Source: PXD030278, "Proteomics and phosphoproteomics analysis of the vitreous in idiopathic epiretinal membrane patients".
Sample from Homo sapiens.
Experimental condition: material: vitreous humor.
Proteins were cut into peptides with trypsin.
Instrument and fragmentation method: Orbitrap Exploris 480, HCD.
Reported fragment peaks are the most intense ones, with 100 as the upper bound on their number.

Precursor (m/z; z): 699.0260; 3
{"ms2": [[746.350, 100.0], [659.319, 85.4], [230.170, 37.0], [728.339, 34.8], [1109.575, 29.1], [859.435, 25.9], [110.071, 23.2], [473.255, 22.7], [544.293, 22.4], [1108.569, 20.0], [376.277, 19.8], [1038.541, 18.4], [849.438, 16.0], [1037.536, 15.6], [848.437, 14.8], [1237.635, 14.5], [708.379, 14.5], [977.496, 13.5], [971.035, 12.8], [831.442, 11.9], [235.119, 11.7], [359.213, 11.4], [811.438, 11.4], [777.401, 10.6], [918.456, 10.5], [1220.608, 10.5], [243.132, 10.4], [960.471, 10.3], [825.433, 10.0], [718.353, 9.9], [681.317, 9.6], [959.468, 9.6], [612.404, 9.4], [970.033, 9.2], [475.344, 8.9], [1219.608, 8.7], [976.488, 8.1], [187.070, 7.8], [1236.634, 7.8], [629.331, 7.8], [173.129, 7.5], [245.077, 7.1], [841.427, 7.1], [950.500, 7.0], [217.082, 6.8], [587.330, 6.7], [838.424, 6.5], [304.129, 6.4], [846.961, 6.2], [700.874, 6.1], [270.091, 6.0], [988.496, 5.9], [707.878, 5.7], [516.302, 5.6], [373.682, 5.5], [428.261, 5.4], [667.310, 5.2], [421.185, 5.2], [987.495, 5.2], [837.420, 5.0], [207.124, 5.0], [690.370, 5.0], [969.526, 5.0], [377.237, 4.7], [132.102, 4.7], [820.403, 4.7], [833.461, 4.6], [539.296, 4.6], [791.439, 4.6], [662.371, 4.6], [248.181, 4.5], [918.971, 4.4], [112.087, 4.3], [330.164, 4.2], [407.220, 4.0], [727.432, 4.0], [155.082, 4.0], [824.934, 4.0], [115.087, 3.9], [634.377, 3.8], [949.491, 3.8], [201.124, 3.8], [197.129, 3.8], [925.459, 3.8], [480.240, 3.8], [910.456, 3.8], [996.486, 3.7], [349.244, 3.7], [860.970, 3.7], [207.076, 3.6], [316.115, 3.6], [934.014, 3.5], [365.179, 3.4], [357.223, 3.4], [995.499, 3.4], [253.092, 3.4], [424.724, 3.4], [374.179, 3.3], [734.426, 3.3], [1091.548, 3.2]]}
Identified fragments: y(1) +L 132.10, y(6) 681.32, y(7) +R 837.42, y(8) +L 950.50, y(9) +S 1037.54, y(10) +A 1108.57, y(11) +Q 1236.63, b(1) +(+229.16)-E 359.21, b(2) +N 473.26, b(3) +A 544.29, b(4) +D 659.32, b(5) +S 746.35, b(6) +L 859.44, b(7) +Q 987.50, b(11)^2 707.88, b(13)^2 +PH 824.93, y(2)-18 243.13, y(10)-17 1091.55, y(11)-17 1219.61, b(5)-18 728.34, b(6)-18 841.43, a(3) 516.30, a(5) 718.35, a(6) 831.44, internal SL-28 173.13, internal AD 187.07, internal SL 201.12, internal PH-28 207.12, internal DE-28 217.08, internal PH 235.12, internal DE 245.08, internal ADE 316.12, internal SLR 357.22, internal PHAD 421.19, internal ASLR 428.26, imm H 110.07, imm R-17 112.09, whole tag 230.17, b(7) M+1 988.50, y(9) M+1 1038.54, y(11)-17 M+1 1220.61
What it could be: {"(+229.16)-ENADSLQASLRPHADEL": 0.99}
Mods: a TMT 6/10/11-plex tag on the N-terminus
Elemental formula: C85[13C]4H144N25[15N]O32
Calculated monoisotopic mass: 2094.0545 Da
Precursor error: +0.8 ppm
Share of listed intensity explained: 59%
Bond coverage: 13 of 16
Source protein: Apolipoprotein A-IV (APOA4, P06727)
Residues: 170-186
Precursor neutral mass: 2094.056 Da